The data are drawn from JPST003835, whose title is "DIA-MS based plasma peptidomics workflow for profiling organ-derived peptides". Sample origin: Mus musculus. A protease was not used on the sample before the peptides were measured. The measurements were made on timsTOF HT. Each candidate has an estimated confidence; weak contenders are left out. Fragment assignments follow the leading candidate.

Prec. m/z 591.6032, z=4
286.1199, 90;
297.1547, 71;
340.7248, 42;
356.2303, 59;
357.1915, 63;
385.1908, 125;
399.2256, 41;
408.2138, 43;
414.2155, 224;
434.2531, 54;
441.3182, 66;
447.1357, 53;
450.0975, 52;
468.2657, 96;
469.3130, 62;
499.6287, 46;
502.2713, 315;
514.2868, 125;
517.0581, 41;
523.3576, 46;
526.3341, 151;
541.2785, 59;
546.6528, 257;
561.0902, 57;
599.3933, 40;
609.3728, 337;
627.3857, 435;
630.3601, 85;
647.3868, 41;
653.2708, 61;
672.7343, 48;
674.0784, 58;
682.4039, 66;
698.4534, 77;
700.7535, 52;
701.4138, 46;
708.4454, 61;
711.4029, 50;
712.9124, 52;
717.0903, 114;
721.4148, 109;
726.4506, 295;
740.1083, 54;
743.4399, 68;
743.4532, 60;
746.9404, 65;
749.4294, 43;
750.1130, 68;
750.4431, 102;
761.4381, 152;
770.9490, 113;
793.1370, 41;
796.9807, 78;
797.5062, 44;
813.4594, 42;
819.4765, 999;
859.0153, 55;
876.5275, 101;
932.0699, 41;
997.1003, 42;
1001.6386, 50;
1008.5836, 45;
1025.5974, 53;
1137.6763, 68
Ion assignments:
819.4765  y16 2+
627.3857  b7
609.3728  b7-H2O
502.2713  y5
726.4506  b8
546.6528  y16 3+
414.2155  int. KPGM
761.4381  b16 2+
526.3341  b6
385.1908  int. PGMV
770.9490  y15 2+
721.4148  y14 2+
286.1199  int. PGM
630.3601  y6
698.4534  a8
682.4039  b14 2+
441.3182  a5
469.3130  b5
708.4454  b8-H2O
743.4532  y7
356.2303  b4
859.0153  b18-NH3 2+
712.9124  y14-NH3 2+
672.7343  b21 3+
1008.5836  b21 2+
749.4294  b23 3+
Candidates:
1) KIGGIGTVPVGRVETGVLKPGMVV, probability 99%
Modified residues: none | Calculated mass: 2362.3770 Da | Explained intensity: 66% | Protein: Elongation factor 1-alpha 1 (Eef1a1, P10126) | Protein positions: 255-278 | Observed mass: 2362.384 Da | Residues whose order the peaks leave open: K1-G4, G11-E14, T15-G16, P20-G21, M22-V23